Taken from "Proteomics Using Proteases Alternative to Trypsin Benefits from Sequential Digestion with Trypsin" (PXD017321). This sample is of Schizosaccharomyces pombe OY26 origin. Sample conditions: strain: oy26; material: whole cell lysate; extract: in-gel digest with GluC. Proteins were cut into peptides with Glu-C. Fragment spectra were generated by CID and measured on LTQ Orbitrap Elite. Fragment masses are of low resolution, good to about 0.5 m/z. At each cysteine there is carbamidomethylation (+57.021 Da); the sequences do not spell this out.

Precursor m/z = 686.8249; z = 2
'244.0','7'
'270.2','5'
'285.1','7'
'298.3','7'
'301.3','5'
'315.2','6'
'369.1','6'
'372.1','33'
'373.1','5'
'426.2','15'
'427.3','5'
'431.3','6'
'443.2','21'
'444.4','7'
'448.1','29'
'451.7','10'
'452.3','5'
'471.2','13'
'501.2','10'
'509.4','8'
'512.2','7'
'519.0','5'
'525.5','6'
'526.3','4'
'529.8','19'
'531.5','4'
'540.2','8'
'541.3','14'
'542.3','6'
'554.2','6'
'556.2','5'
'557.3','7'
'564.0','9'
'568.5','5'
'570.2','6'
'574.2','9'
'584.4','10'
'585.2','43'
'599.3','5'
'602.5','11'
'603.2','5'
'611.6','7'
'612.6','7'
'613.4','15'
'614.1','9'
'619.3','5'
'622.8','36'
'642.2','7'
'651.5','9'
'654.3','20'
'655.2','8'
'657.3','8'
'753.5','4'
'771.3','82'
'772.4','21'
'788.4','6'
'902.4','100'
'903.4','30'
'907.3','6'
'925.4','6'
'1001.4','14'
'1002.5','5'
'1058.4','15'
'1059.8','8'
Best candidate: AGWGVMVSHRSGE [high]
Molecular formula: C58H89N19O18S | Theoretical neutral mass: 1371.6354 Da | Precursor error: -0.1 ppm | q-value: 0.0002 | Observed mass: 1371.635 Da | Residues whose order the peaks leave open: V7-S8, S11-G12
Fragment ions:
'244.0','7' <unassigned>
'270.2','5' <unassigned>
'285.1','7' <unassigned>
'298.3','7' <unassigned>
'301.3','5' <unassigned>
'315.2','6' <b(3)+>
'369.1','6' <unassigned>
'372.1','33' <b(4)+>
'373.1','5' <b(4)+ iso1>
'426.2','15' <unassigned>
'427.3','5' <unassigned>
'431.3','6' <unassigned>
'443.2','21' <a(5)+>
'444.4','7' <unassigned>
'448.1','29' <y(4)+>
'451.7','10' <y(8)++>
'452.3','5' <unassigned>
'471.2','13' <b(5)+>
'501.2','10' <y(9)++>
'509.4','8' <unassigned>
'512.2','7' <unassigned>
'519.0','5' <unassigned>
'525.5','6' <unassigned>
'526.3','4' <unassigned>
'529.8','19' <y(10)++>
'531.5','4' <unassigned>
'540.2','8' <unassigned>
'541.3','14' <b(10)++>
'542.3','6' <unassigned>
'554.2','6' <unassigned>
'556.2','5' <unassigned>
'557.3','7' <unassigned>
'564.0','9' <unassigned>
'568.5','5' <unassigned>
'570.2','6' <unassigned>
'574.2','9' <unassigned>
'584.4','10' <unassigned>
'585.2','43' <y(5)+>
'599.3','5' <unassigned>
'602.5','11' <unassigned>
'603.2','5' <unassigned>
'611.6','7' <unassigned>
'612.6','7' <unassigned>
'613.4','15' <b(12)++>
'614.1','9' <unassigned>
'619.3','5' <unassigned>
'622.8','36' <y(11)++>
'642.2','7' <unassigned>
'651.5','9' <y(12)++>
'654.3','20' <y(6)-H2O+>
'655.2','8' <unassigned>
'657.3','8' <unassigned>
'753.5','4' <unassigned>
'771.3','82' <y(7)+>
'772.4','21' <y(7)+ iso1>
'788.4','6' <b(8)+>
'902.4','100' <y(8)+>
'903.4','30' <y(8)+ iso1>
'907.3','6' <b(9)-H2O+>
'925.4','6' <b(9)+>
'1001.4','14' <y(9)+>
'1002.5','5' <y(9)+ iso1>
'1058.4','15' <y(10)+>
'1059.8','8' <unassigned>